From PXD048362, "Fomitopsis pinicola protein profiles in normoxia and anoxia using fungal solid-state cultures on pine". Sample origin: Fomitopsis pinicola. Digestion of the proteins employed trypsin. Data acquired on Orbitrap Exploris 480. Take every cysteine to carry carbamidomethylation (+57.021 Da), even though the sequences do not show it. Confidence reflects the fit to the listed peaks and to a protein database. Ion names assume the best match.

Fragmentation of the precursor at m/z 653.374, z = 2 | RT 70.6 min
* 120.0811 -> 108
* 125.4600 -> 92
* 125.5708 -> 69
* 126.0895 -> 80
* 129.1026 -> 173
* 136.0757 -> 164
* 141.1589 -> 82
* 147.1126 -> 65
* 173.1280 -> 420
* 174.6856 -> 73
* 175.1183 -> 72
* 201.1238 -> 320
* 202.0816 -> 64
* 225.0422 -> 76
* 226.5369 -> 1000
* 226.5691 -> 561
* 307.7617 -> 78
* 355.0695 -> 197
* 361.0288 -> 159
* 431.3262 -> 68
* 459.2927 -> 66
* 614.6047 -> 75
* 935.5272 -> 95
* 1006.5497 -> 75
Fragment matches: 147.1126 is y1 +K, 459.2927 is y5, 935.5272 is y9, 1006.5497 is y10 +A, 201.1238 is b2 +TV, 129.1026 is y1-H2O, 173.1280 is a2, 136.0757 is immonium Y
Best candidate: TVVAEYAIALAGK
How sure: 0.90
Runners-up: nothing close
Chemical formula: C60H100N14O18 | Theoretical neutral mass: 1304.7340 Da | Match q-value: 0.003 | Protein match: Antiviral helicase (FOMPIDRAFT_1158982, S8EEM4) | Order not shown by the fragments: T1-V2, E5-I8, A9-G12